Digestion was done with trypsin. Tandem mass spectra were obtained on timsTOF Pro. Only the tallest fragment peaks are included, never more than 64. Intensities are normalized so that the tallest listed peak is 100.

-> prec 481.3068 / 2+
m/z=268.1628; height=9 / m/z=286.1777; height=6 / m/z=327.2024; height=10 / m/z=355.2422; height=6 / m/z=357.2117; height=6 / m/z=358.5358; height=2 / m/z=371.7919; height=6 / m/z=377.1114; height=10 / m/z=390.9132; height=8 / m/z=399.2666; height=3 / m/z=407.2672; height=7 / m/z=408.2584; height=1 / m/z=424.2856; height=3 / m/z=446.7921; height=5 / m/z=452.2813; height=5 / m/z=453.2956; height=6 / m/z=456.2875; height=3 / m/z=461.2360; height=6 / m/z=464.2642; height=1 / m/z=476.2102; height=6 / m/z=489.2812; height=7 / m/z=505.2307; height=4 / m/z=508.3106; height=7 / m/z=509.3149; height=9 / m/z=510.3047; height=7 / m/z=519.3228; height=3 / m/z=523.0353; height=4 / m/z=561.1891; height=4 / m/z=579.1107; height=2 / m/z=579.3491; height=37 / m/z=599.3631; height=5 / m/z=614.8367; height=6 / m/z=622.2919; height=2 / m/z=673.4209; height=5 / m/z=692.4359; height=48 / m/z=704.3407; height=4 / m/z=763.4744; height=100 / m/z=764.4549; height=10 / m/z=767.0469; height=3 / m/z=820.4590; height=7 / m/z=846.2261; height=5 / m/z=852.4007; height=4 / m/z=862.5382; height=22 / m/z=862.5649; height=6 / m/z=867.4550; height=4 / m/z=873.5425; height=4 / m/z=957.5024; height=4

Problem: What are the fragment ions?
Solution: y3 +LFK 407.2672 | y4 +T 508.3106 | y5 +A 579.3491 | y6 +I 692.4359 | y7 +A 763.4744 | y8 +V 862.5382 | internal IAT 286.1777 | internal AIAT 357.2117

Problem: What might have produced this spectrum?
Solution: VVAIATLFK (99%)

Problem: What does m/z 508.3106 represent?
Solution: Peak at m/z 508.3106, assigned y4: the last 4 residues (TLFK), charge 1+.